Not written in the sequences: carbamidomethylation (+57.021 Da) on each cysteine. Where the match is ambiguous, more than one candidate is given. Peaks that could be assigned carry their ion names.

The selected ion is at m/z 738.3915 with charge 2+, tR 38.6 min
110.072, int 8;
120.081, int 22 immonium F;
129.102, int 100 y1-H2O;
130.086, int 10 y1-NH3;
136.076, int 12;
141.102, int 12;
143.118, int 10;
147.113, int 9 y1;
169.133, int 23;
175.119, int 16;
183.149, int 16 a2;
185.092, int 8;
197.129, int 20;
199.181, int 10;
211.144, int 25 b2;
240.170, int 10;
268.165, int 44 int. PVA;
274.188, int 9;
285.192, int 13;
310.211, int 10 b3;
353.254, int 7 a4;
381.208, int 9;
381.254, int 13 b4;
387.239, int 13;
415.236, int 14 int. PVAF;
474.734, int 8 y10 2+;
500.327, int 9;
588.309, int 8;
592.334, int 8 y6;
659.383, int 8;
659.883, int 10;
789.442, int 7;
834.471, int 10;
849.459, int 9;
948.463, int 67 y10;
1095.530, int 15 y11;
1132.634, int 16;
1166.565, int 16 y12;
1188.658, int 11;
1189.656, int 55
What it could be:
1) IPVAFPSGDASSLSK (confidence 90%)
Modified residues: none | Monoisotopic mass: 1474.7668 Da | Cleavages seen: 6 of 14 | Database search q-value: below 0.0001 | Protein: DmX-like protein 2 (DMXL2, Q8TDJ6) | Location: 546-560 | Neutral mass: 1474.768 Da

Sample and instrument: The sample derives from Homo sapiens. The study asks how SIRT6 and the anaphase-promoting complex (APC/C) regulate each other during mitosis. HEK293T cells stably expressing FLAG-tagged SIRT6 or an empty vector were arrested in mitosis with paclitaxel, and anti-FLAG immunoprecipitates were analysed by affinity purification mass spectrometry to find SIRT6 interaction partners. Conditions of this sample: strain: HEK293T; material: cells; treatment: paclitaxel (mitotic arrest); time: mitosis; medium: DMEM with 10% fetal bovine serum; extract: anti-FLAG immunoprecipitation, in-gel digest. Proteolysis: trypsin. The instrument was Q Exactive HF, and the fragmentation method was HCD.